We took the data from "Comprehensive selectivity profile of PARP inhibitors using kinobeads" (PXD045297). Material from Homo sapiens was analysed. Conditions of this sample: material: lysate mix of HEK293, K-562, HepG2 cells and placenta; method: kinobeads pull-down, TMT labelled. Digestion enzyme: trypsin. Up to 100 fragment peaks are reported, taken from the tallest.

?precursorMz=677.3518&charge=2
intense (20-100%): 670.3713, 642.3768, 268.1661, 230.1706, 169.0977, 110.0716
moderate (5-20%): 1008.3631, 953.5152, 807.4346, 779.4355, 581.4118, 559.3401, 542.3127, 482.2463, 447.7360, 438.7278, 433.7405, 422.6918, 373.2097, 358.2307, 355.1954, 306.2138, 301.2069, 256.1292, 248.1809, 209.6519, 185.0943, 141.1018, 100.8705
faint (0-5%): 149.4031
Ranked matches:
1. [TMT6plex]-AGPSQHSSPAVS | 0.99
PTMs: a TMT 6/10/11-plex tag on the N-terminus; Formula: C54[13C]4H93N16[15N]O20; Calculated monoisotopic mass: 1352.6887 Da; Explained intensity: 85%; Bonds covered: 7 of 11; Source protein: Dual specificity mitogen-activated protein kinase kinase 5 (MAP2K5, Q13163); Protein's organism: Homo sapiens
Interpreted peaks: {"110.0716": "H immonium", "670.3713": "b5", "169.0977": "internal PA", "230.1706": "tag ion", "642.3768": "a5", "268.1661": "internal PAV", "542.3127": "b4", "482.2463": "b8-H2O 2+", "438.7278": "b7-H2O 2+", "807.4346": "b6", "301.2069": "b1", "256.1292": "internal SPA", "141.1018": "internal PA-CO", "779.4355": "a6", "447.7360": "b7 2+", "373.2097": "y4", "355.1954": "y4-H2O", "358.2307": "b2", "185.0943": "internal PS"}